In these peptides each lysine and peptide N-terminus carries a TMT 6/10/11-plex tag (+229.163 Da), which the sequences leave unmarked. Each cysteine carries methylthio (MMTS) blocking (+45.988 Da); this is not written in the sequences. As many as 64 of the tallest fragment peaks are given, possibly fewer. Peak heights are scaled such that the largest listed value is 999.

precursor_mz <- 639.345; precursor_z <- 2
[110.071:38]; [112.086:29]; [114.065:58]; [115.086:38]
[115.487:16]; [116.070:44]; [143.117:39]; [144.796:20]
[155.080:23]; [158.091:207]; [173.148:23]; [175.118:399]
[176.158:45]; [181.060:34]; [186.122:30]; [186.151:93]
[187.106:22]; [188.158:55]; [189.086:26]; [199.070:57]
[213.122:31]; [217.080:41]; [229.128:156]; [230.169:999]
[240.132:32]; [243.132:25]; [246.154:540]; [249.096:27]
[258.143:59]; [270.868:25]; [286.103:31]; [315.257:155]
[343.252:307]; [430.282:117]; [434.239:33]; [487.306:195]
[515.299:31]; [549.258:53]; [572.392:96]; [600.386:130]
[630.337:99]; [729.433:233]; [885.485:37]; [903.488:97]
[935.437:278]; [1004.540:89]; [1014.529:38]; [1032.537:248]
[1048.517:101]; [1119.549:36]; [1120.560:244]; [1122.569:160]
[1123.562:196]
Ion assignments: 112.086 -> immonium R-NH3, 158.091 -> y1-NH3, 175.118 -> y1, 189.086 -> ES-CO internal, 199.070 -> ES-H2O internal, 217.080 -> ES internal, 229.128 -> y2-NH3, 230.169 -> tag ion, 240.132 -> SGL-H2O internal, 243.132 -> LE internal, 246.154 -> y2, 258.143 -> SGL internal, 315.257 -> a1, 343.252 -> b1, 430.282 -> b2, 487.306 -> b3, 549.258 -> y5, 572.392 -> a4, 600.386 -> b4, 630.337 -> p-H2O^2, 729.433 -> b5, 885.485 -> b7-H2O, 903.488 -> b7, 935.437 -> y9, 1004.540 -> a8, 1014.529 -> b8-H2O, 1032.537 -> b8
Likeliest peptide: ISGLESSEAR - 0.99
Modifications: only the fixed ones; Monoisotopic mass: 1276.6826 Da; Matched intensity: 76%; Cleavages seen: 8 of 9; Stretches of unproven order: none

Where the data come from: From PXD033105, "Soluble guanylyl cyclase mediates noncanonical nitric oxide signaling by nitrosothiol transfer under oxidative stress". Species in the dataset: Mus musculus and Rattus norvegicus. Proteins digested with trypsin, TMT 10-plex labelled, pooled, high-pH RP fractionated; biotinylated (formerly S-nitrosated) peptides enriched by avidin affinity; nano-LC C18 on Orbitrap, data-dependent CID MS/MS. Proteolysis: trypsin. The mass spectrometer used for acquisition was Q Exactive HF.